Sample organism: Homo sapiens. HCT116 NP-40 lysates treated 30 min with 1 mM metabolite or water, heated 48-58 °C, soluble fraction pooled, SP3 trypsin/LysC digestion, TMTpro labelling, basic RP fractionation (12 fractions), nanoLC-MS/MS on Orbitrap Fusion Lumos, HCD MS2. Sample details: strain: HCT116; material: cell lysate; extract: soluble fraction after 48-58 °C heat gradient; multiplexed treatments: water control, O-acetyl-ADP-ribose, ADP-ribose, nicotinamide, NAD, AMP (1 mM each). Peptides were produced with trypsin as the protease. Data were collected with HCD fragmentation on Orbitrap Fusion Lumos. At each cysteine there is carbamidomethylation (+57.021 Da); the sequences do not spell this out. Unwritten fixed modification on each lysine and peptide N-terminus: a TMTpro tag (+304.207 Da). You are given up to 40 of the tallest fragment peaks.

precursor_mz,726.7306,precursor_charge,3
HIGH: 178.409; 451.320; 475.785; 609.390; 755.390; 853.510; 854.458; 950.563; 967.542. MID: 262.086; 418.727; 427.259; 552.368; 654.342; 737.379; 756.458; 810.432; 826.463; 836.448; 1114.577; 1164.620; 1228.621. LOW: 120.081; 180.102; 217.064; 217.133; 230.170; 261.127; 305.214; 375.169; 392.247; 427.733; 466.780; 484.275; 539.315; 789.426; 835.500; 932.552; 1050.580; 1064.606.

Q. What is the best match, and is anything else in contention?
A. SFDTVIM[+15.9949]NPPFGTK 99%

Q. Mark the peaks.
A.
120.081,Imm-F
261.127,int. IM[+15.9949]
262.086,int. M[+15.9949]N
305.214,whole tag
375.169,int. IM[+15.9949]N
392.247,b1+
427.259,y5++
451.320,y1+
466.780,y6-H2O++
475.785,y6++
539.315,b2+
552.368,y2+
609.390,y3+
654.342,b3+
737.379,b4-H2O+
755.390,b4+
756.458,y4+
826.463,a5+
835.500,y5-H2O+
836.448,b5-H2O+
853.510,y5+
854.458,b5+
932.552,y6-H2O+
950.563,y6+
967.542,b6+
1050.580,b7-CH4SO+
1064.606,y7+
1114.577,b7+
1164.620,b8-CH4SO+
1228.621,b8+

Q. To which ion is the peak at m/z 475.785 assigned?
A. The peak at m/z 475.785 is y6++: the last 6 residues (PPFGTK), charge 2+.

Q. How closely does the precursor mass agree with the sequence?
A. Expected m/z 726.7302; deviation +0.5 ppm.

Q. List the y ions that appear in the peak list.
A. y1, y2, y3, y4, y5, y6 and y7.